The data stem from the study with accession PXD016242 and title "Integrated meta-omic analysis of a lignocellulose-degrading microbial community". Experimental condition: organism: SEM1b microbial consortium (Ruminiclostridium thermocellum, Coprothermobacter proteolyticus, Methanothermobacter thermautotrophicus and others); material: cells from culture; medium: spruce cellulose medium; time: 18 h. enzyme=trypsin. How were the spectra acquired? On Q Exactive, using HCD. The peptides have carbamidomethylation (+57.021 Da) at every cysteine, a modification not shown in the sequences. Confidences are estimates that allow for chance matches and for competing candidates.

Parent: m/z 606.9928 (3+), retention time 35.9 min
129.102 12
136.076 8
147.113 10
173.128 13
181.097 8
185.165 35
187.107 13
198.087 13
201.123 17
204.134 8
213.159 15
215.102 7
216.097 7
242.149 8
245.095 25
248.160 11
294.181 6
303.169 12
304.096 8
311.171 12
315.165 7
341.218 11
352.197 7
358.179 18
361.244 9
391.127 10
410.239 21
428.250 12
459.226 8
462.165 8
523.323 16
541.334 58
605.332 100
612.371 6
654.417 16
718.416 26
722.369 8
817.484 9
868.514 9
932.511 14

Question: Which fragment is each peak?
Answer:
  147.113 y(1) +K
  248.160 y(2) +T
  361.244 y(3) +I
  605.332 y(5) +PM[Oxidation]
  303.169 y(5) 2+
  718.416 y(6) +L
  817.484 y(7) +V
  932.511 y(8) +D
  213.159 b(2) +VI
  341.218 b(3) +Q
  428.250 b(4) +S
  541.334 b(5) +I
  612.371 b(6) +A
  129.102 y(1)-H2O
  654.417 y(6)-CH4SO
  868.514 y(8)-CH4SO
  410.239 b(4)-H2O
  523.323 b(5)-H2O
  185.165 a(2)
  173.128 internal SI-CO
  187.107 internal DV-CO
  198.087 internal QS-H2O
  201.123 internal SI
  215.102 internal DV
  216.097 internal QS
  242.149 internal IQ
  245.095 internal PM[Oxidation]
  304.096 internal GMD
  358.179 internal LPM[Oxidation]
  391.127 internal SGMD
  459.226 internal MDVL

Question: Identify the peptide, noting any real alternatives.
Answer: VIQSIASGMDVLPM[Oxidation]ITK (prob. 0.99)

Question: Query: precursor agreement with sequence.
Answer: -3.6 ppm, based on a calculated m/z of 606.9950.

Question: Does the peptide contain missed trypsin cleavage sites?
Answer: None present.

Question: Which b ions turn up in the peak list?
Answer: b2, b3, b4, b5 and b6.

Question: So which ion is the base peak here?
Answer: At m/z 605.332: y(5), corresponding to the last 5 residues (PMITK), charge 1+.